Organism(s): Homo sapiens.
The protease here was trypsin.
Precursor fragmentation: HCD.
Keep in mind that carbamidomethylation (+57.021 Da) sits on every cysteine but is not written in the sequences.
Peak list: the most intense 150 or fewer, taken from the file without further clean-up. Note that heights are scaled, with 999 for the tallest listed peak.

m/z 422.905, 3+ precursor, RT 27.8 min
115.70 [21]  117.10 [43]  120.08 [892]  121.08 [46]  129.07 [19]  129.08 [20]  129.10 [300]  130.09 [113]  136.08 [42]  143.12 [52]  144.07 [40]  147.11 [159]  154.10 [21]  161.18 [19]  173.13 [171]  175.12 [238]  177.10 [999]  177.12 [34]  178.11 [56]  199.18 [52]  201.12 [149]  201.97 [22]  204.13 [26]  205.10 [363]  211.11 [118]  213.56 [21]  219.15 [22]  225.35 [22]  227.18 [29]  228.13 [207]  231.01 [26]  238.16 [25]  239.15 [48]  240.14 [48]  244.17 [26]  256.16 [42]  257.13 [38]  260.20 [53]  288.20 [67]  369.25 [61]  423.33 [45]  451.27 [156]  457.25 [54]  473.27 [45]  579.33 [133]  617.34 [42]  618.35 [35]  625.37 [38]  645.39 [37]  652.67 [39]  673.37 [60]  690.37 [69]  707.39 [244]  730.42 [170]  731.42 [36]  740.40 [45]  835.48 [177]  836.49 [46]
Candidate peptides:
1. GFVQKQQYLR, probability 0.99
Bonds covered: 7 of 9; Neutral mass: 1265.693 Da; Order not fixed by the main ion series: G1-F2, V3-Q4
Assignments: 177.10 (a_2); 120.08 (immonium F); 205.10 (b_2); 707.39 (y_5); 175.12 (y_1); 228.13 (internal VQ); 835.48 (y_6); 451.27 (y_3); 579.33 (y_4); 690.37 (y_5-NH3); 288.20 (y_2); 178.11 (a_2+i); 836.49 (y_6+i); 121.08 (immonium F+i); 136.08 (immonium Y); 257.13 (internal QQ)